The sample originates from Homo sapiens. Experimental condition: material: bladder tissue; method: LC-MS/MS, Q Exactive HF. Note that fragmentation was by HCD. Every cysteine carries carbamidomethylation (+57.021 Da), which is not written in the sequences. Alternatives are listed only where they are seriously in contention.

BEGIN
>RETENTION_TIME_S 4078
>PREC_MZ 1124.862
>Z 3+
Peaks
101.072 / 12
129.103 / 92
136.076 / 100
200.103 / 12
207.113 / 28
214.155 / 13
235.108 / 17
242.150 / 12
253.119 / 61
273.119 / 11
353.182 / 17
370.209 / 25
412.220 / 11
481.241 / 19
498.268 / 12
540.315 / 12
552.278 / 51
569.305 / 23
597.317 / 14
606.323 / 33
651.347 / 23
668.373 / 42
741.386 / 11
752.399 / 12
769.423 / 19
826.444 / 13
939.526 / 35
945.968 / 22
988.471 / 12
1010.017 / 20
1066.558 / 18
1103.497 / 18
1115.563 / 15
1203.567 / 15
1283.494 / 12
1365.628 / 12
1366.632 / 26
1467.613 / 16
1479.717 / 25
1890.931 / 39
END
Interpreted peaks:
* 101.072 = a1
* 136.076 = Imm-Y
* 200.103 = QA internal
* 214.155 = a2
* 235.108 = y2-H2O
* 242.150 = b2
* 253.119 = y2
* 273.119 = SNA internal
* 353.182 = b3-NH3
* 370.209 = b3
* 481.241 = b4-NH3
* 498.268 = b4
* 552.278 = b5-NH3
* 569.305 = b5
* 651.347 = b6-NH3
* 668.373 = b6
* 752.399 = b7-NH3
* 769.423 = b7
* 826.444 = b8
* 939.526 = b9
* 1366.632 = b29-H2O^2+
Best candidate: QLQQAVTGISNAAQATASDDASQHQGGGGGELAYA [high]
Formula: C138H218N44O55 | Monoisotopic mass: 3371.5614 Da | Explained intensity: 57% | Bonds covered: 9 of 34 | Species: Homo sapiens